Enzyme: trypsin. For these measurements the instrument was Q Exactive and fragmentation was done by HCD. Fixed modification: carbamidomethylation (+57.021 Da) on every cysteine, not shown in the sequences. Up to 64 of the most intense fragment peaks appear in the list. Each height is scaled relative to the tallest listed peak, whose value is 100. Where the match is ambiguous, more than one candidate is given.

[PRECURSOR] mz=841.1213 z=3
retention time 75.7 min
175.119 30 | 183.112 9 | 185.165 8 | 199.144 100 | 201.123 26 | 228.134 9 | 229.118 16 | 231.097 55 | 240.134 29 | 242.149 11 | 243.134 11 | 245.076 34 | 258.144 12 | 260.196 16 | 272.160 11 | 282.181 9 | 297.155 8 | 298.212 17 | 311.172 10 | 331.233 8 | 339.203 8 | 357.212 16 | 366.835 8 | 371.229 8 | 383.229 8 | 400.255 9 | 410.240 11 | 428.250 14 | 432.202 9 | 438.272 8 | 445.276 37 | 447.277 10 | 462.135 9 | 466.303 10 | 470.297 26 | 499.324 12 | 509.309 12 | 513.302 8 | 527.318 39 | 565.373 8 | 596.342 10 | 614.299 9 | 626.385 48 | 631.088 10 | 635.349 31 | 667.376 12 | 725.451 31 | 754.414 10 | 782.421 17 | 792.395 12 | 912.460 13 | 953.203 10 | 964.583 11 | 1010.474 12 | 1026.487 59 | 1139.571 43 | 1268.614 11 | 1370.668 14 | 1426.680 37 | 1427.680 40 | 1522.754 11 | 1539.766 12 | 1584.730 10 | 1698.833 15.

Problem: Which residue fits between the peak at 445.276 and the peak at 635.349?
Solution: Measured gap 190.073 versus residue mass 190.074: a match to tryptophan (W) with oxidation to kynurenine.

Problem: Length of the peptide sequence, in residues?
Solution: It contains 24 residues.

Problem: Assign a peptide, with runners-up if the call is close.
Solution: VVVTGLGVVSALGTEIDEFW(kyn)NAIK
Est. probability: 90%

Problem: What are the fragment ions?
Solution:
ion	m/z
internal-VT-H2O	183.112
b2	199.144
internal-VT	201.123
internal-GLG	228.134
internal-ID	229.118
internal-TE	231.097
internal-VTG-H2O	240.134
internal-ALG	242.149
internal-EI	243.134
internal-DE	245.076
internal-VTG	258.144
y2	260.196
internal-TGL	272.160
b3	298.212
y3	331.233
internal-VVTG	357.212
internal-VTGL	371.229
y4-NH3	428.250
b5-H2O	438.272
y4	445.276
b7	626.385
y5	635.349
b8	725.451
y6	782.421
b11-H2O	964.583
y8	1026.487
y9	1139.571
y10	1268.614
y12	1426.680
y12+i	1427.680
y13	1539.766

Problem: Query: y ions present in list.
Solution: y2, y3, y4, y5, y6, y8, y9, y10, y12 and y13.

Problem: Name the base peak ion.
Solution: Ion: b2. m/z: 199.144. Corresponds to the first 2 residues (VV), charge 1+.

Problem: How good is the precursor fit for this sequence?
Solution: Calculated m/z 841.1231 implies an error of -2.2 ppm.